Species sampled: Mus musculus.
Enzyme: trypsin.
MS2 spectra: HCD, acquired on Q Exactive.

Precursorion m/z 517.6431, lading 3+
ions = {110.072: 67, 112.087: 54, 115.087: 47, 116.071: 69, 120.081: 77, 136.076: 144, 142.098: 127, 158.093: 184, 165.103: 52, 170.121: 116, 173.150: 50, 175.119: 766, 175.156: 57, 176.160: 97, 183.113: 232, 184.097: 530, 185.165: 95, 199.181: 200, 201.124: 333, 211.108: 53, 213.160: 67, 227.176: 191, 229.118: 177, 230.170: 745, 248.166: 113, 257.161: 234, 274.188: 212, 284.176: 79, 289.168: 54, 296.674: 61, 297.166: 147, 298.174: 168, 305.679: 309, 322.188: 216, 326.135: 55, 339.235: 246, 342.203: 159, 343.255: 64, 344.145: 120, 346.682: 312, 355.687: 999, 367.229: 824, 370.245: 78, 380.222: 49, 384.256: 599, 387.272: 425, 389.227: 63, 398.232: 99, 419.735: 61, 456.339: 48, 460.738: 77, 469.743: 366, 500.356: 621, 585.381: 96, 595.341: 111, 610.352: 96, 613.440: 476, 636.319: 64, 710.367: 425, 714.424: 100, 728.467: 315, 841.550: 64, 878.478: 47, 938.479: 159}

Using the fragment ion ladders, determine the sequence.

Precursor record: m/z 517.6431 | charge 3+ | neutral mass 1549.907 Da.

Reading the y ions from the C-terminus, with water plus a proton (19.018) as the start:
y1 175.119: +156.101 = R
y2 274.188: +99.069 = V
y3 387.272: +113.084 = L/I
y4 500.356: +113.084 = L/I
y5 613.440: +113.084 = L/I
y6 728.467: +115.027 = D
y7 841.550: +113.083 = L/I
Whole peptide (MH+) minus the last y ion: 709.36 = a gap, left open

b fragments, read from the N-terminus, starting with one proton (1.007):
b1 367.229: +366.222 = H with the terminal +229.16
b(n) 595.341: +228.112 = a gap that fits D + L/I, or E + V, or M + P (order open)
b(n) 710.367: +115.026 = D
b(n) 938.479: +228.112 = a gap that fits D + L/I, or E + V, or M + P (order open)

From these steps alone: [+229.1629]-H{228.112}DLDLLLVR. I and L are not distinguished.

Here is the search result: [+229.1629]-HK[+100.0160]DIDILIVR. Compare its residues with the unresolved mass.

The gap of 228.112 is K[+100.0160], calculated 228.111.
Calculated mass 1549.903 Da; observed 1549.907 Da.

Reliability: 90%
Assigned peaks:
imm. H	110.072
imm. R-NH3	112.087
y(1)-NH3	158.093
y(1)	175.119
int. IV-CO	185.165
int. IL-CO	199.181
int. DI-CO	201.124
int. IV	213.160
int. IL	227.176
int. DI	229.118
tag ion	230.170
y(2)-NH3	257.161
y(2)	274.188
b(2)-H2O 2+	289.168
b(2) 2+	298.174
a(1)	339.235
int. IDI	342.203
int. K[+100.0160]D	344.145
b(3)-H2O 2+	346.682
b(3) 2+	355.687
b(1)	367.229
y(3)-NH3	370.245
y(3)	387.272
b(5)-H2O 2+	460.738
b(5) 2+	469.743
y(4)	500.356
b(2)	595.341
y(5)	613.440
b(3)	710.367
y(6)	728.467
y(7)	841.550
b(5)	938.479